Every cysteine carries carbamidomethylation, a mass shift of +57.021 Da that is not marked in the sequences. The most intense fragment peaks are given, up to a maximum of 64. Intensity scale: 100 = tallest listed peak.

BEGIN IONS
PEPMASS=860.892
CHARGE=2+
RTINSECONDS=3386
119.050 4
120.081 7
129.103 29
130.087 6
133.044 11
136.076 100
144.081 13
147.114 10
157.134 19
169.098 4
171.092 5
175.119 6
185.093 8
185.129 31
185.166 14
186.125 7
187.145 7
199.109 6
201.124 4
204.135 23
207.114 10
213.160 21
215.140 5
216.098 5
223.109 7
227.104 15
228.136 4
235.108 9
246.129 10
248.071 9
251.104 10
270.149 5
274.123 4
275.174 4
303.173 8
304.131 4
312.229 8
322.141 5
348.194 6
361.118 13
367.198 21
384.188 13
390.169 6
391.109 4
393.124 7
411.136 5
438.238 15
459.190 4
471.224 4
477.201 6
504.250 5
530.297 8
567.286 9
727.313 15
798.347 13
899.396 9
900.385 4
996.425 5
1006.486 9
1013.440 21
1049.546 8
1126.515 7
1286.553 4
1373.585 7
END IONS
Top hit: IAYSCINTACEAYGK 99%
PTMs: only the fixed ones | Chemical formula: C73H113N19O25S2 | Intensity explained: 69% | Cleavages seen: 13 of 14 | Precursor neutral mass: 1719.769 Da | Residues the ladder does not order: I1-A2
Fragment assignments: y1-H2O at 129.103, y1-NH3 at 130.087, immonium C(cam) at 133.044, immonium Y at 136.076, y1 at 147.114, a2 at 157.134, b2 at 185.129, y2-H2O at 186.125, y2 at 204.135, internal AY-CO at 207.114, internal NT at 216.098, internal YS-CO at 223.109, internal IN at 228.136, internal AY at 235.108, internal CI-CO at 246.129, internal SC at 248.071, internal YS at 251.104, internal CI at 274.123, internal AYS-H2O at 304.131, internal AYS at 322.141, b3 at 348.194, internal ACE at 361.118, y3 at 367.198, internal YSC-H2O at 393.124, internal YSC at 411.136, y4 at 438.238, y5 at 567.286, y6 at 727.313, y7 at 798.347, y8 at 899.396, y9-NH3 at 996.425, y9 at 1013.440, y10 at 1126.515, y11 at 1286.553, y12 at 1373.585

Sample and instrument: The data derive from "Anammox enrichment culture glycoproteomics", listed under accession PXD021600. Organisms in this study: Candidatus Kuenenia stuttgartensis and Candidatus Brocadia sapporoensis. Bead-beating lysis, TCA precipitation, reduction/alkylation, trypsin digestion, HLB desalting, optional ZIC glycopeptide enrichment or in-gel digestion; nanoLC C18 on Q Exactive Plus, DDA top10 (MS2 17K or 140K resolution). Conditions of this sample: material: enrichment culture biomass. The proteins were cleaved with trypsin. Spectra were acquired by HCD fragmentation.